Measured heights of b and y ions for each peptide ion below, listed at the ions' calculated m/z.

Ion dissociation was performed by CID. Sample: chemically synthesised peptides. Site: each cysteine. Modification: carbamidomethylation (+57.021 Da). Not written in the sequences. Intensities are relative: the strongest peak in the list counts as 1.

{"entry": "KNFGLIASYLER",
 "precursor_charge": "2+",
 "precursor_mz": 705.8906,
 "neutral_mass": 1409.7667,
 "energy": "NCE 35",
 "peak_list": [[243.145, 0.05, "b2"], [304.162, 0.03, "y2"], [372.724, 0.08, "b7^2+"], [390.214, 0.04, "b3"], [417.246, 0.05, "y3"], [447.235, 0.03, "b4"], [560.319, 0.17, "b5"], [580.309, 0.12, "y4"], [641.843, 0.05, "y11^2+"], [667.341, 0.40, "y5"], [673.403, 0.27, "b6"], [738.378, 1.00, "y6"], [744.440, 0.12, "b7"], [831.472, 0.05, "b8"], [851.462, 0.93, "y7"], [964.546, 0.19, "y8"], [994.536, 0.04, "b9"], [1021.568, 0.56, "y9"], [1107.620, 0.03, "b10"], [1168.636, 0.58, "y10"], [1236.662, 0.08, "b11"], [1282.679, 0.70, "y11"]]}

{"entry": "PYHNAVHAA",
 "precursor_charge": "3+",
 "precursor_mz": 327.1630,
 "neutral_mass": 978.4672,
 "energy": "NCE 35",
 "peak_list": [[161.092, 0.04, "y2"], [199.595, 0.02, "b3^2+"], [234.632, 0.41, "y5^2+"], [256.616, 0.05, "b4^2+"], [292.135, 0.07, "b5^2+"], [298.151, 1.00, "y3"], [360.183, 0.01, "y7^2+"], [397.219, 0.10, "y4"], [398.182, 0.06, "b3"], [410.198, 0.25, "b7^2+"], [441.714, 0.13, "y8^2+"], [445.717, 0.04, "b8^2+"], [468.257, 0.02, "y5"]]}

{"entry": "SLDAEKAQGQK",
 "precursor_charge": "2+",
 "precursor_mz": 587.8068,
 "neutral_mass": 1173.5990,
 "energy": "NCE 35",
 "peak_list": [[201.123, 0.08, "b2"], [275.171, 0.06, "y2"], [316.150, 0.19, "b3"], [330.195, 0.02, "y6^2+"], [332.193, 0.16, "y3"], [358.185, 0.01, "b7^2+"], [387.187, 0.09, "b4"], [394.717, 0.02, "y7^2+"], [430.235, 0.39, "y8^2+"], [450.725, 0.02, "b9^2+"], [460.251, 0.15, "y4"], [487.749, 1.00, "y9^2+"], [514.754, 0.11, "b10^2+"], [516.230, 0.12, "b5"], [531.289, 0.52, "y5"], [544.291, 0.16, "y10^2+"], [644.325, 0.03, "b6"], [659.383, 0.44, "y6"], [715.362, 0.11, "b7"], [788.426, 0.32, "y7"], [843.421, 0.17, "b8"], [859.463, 0.27, "y8"], [900.442, 0.23, "b9"], [974.490, 0.42, "y9"], [1028.501, 0.23, "b10"]]}

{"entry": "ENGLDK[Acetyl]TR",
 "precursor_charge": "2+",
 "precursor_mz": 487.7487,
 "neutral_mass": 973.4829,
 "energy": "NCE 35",
 "peak_list": [[175.119, 0.16, "y1"], [244.093, 0.06, "b2"], [276.167, 0.62, "y2"], [301.114, 0.02, "b3"], [337.695, 0.04, "y5^2+"], [350.169, 0.14, "b6^2+"], [366.206, 0.13, "y6^2+"], [414.198, 0.06, "b4"], [423.227, 0.03, "y7^2+"], [446.272, 0.45, "y3"], [529.225, 0.06, "b5"], [561.299, 1.00, "y4"], [674.383, 0.07, "y5"], [699.331, 0.03, "b6"], [731.405, 0.25, "y6"], [800.378, 0.02, "b7"], [845.448, 0.02, "y7"]]}